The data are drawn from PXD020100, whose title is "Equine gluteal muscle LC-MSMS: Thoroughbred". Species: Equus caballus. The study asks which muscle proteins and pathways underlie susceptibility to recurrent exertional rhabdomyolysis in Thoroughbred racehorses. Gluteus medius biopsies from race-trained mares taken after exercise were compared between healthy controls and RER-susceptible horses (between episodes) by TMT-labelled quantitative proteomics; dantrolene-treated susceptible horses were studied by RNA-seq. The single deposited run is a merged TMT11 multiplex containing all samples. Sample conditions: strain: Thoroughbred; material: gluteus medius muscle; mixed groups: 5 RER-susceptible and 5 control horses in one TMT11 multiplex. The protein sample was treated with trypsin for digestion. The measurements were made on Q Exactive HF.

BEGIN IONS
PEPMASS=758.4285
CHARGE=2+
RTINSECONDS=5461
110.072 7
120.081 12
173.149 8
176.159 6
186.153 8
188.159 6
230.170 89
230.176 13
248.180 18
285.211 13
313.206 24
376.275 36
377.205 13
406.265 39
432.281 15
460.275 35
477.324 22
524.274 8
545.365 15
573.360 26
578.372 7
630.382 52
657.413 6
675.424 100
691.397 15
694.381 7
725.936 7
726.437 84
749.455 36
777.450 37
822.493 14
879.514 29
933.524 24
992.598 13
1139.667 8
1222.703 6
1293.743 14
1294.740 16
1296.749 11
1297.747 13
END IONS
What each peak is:
- y1, 376.275
- y2, 477.324
- y3, 578.372
- y4, 675.424
- y5, 822.493
- y6, 879.514
- y7, 992.598
- y8, 1139.667
- b1, 377.205
- b2, 524.274
- b4, 694.381
- y4-H2O, 657.413
- b2-CH4SO, 460.275
- b3-CH4SO, 573.360
- b4-CH4SO, 630.382
- b5-CH4SO, 777.450
- precursor-CH4SO++, 726.437
- Imm-F, 120.081
- intact tag, 230.170
Interpretation: [TMT6plex]-M[Oxidation]FLGFPTTK[TMT6plex] [0.99]
Modifications: a TMT 6/10/11-plex tag on the N-terminus, oxidation on M1 and a TMT 6/10/11-plex tag on K9; Formula: C66[13C]8H116N12[15N]2O17S; Mass error: -9.8 ppm; Intensity explained: 66%; Bonds covered: 8 of 8; Order taken from the database: none